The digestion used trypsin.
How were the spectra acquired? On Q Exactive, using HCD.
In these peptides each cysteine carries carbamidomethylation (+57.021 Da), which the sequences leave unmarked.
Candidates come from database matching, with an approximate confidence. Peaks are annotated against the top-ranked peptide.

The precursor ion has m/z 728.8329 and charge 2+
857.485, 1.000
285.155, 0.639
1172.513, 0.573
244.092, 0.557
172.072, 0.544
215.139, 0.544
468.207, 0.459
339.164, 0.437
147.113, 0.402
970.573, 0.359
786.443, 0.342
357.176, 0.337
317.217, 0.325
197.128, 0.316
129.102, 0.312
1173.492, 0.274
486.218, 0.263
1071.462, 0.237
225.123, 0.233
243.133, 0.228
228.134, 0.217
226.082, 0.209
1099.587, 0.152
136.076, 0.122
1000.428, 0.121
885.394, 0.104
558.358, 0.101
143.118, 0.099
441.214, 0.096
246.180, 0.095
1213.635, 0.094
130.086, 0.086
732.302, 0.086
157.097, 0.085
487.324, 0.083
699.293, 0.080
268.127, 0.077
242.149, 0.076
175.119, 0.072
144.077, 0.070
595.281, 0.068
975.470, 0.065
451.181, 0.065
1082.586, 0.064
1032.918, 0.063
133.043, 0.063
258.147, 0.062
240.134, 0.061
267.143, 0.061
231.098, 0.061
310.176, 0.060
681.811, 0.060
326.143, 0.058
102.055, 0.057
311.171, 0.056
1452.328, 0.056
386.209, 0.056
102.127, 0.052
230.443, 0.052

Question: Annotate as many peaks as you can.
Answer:
  147.11 y1 +K
  310.18 y2 +Y
  441.21 y3 +M
  699.29 y5 +EE
  885.39 y7 +SV
  1000.43 y8 +D
  1071.46 y9 +A
  1172.51 y10 +T
  172.07 b2 +NG
  285.16 b3 +I
  386.21 b4 +T
  129.10 y1-H2O
  130.09 y1-NH3
  267.14 b3-H2O
  268.13 b3-NH3
  144.08 a2
  102.06 immonium E
  136.08 immonium Y

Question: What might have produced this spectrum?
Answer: {"NGITADSVEEMYK": 0.99}

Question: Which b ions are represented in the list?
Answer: b2, b3 and b4.

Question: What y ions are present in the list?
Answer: y1, y2, y3, y5, y7, y8, y9 and y10.

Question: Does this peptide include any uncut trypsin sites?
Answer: Zero.

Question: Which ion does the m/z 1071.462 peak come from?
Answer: The ion at m/z 1071.462 is y9, corresponding to the last 9 residues (ADSVEEMYK), charge 1+.